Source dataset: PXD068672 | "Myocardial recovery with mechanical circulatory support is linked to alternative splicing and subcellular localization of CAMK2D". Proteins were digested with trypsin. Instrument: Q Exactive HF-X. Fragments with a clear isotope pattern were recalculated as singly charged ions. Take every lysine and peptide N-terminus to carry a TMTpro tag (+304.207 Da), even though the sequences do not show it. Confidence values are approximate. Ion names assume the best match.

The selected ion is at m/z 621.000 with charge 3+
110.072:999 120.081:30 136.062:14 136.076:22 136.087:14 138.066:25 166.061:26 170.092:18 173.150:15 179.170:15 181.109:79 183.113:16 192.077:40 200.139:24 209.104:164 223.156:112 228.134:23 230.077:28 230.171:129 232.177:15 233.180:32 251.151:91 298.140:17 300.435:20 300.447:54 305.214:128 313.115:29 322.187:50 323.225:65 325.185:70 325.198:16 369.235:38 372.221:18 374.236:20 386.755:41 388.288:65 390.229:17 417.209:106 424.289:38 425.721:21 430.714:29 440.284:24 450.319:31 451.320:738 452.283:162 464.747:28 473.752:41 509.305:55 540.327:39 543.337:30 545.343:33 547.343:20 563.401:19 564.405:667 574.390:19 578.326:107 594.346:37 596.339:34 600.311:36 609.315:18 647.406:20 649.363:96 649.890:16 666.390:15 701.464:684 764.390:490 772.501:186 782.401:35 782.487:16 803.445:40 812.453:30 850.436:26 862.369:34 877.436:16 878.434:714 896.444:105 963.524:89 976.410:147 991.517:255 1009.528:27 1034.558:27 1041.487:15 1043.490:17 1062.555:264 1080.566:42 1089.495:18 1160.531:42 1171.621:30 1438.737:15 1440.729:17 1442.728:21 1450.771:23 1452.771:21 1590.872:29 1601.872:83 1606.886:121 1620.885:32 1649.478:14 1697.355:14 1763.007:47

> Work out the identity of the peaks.
- imm. H, 110.072
- y_1+, 451.320
- b_6-H3PO4+, 878.434
- y_3+, 701.464
- y_2+, 564.405
- b_5-H3PO4+, 764.390
- b_8-H3PO4+, 1062.555
- b_7-H3PO4+, 991.517
- y_4+, 772.501
- int AH, 209.104
- b_1+, 452.283
- b_6+, 976.410
- intact tag, 305.214
- int HL-CO, 223.156
- b_3-H3PO4+, 578.326
- b_4-H3PO4+, 649.363
- int HL, 251.151
- int AH-CO, 181.109
- b_2+, 509.305
- int IAH, 322.187
- b_8+, 1160.531
- y_4++, 386.755
- a_1+, 424.289
- b_9-H3PO4++, 600.311
- b_5+, 862.369
- imm. F, 120.081
- int DN, 230.077
- int NI-CO, 200.139
- int NI, 228.134
- b_7+, 1089.495

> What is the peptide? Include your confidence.
- FGS[Phospho]ADNIAHLK, probability 99%

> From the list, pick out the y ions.
y1, y2, y3 and y4.